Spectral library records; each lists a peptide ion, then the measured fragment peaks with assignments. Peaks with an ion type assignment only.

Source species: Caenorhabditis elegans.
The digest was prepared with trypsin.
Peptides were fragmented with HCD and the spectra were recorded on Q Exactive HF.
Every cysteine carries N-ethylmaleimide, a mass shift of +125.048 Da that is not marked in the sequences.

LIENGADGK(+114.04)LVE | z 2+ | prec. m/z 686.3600
102.06	5	imm E
130.05	7	y1-H2O
148.06	28	y1
185.16	9	internal-LV-CO
199.18	100	a2
213.16	9	internal-LV
215.14	3	internal-IE-CO
216.10	3	internal-EN-CO
226.08	4	internal-EN-H2O
227.18	44	b2
243.13	6	internal-IE
244.09	4	internal-EN
247.13	31	y2
356.22	5	b3
413.25	7	internal-GK(+114.04)L
415.19	4	internal-DGK(+114.04)
455.30	4	internal-K(+114.04)LV
510.26	3	b5-NH3
512.32	7	internal-GK(+114.04)LV
528.28	9	internal-DGK(+114.04)L
659.37	4	y5
713.35	4	b7
774.40	2	y6
902.46	4	y8
995.48	4	b9-NH3
998.49	8	y9-H2O
1012.51	6	b9
1016.50	5	y9
1125.59	6	b10
1145.55	7	y10
Match probability: 99%

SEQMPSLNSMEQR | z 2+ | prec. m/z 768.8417
167.08	2	internal-PS-H2O
175.12	2	y1
185.09	2	internal-PS
189.09	7	a2
217.08	15	b2
232.11	3	internal-QM-CO
240.10	1	internal-EQ-H2O
258.11	2	internal-EQ
260.11	3	internal-QM
303.18	5	y2
317.15	1	a3
327.13	4	b3-H2O
345.14	49	b3
412.22	1	internal-PSLN
432.22	2	y3
476.18	6	b4
522.74	1	y9-NH3^2
531.26	12	y9^2
563.26	2	y4
596.78	3	y10^2
650.29	5	y5
651.80	3	y11-H2O^2
764.34	9	y6
877.42	4	y7
964.45	6	y8
1043.50	2	y9-H2O
1044.48	3	y9-NH3
1061.51	100	y9
1192.55	12	y10
1303.58	1	y11-NH3
1320.60	2	y11
Match probability: 99%

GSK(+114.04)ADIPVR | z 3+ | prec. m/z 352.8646
86.10	99	imm L/I
88.04	2	imm D
117.07	3	a2
127.05	3	b2-H2O
145.06	3	b2
158.09	2	y1-NH3
169.13	7	internal-PV-CO
175.12	28	y1
185.10	1	b3-H2O^2
186.12	37	y3^2
187.07	3	internal-AD
197.13	6	internal-PV
201.12	6	internal-DI-CO
229.12	2	internal-DI
257.16	4	y2-NH3
274.19	16	y2
287.13	2	b5^2
314.18	2	internal-K(+114.04)A
369.19	6	b3-H2O
371.24	100	y3
387.20	8	b3
429.21	9	internal-K(+114.04)AD
440.23	2	b4-H2O
458.24	3	b4
484.32	7	y4
516.24	3	internal-SK(+114.04)AD
555.25	6	b5-H2O
573.26	15	b5
599.35	3	y5
670.39	2	y6
Match probability: 99%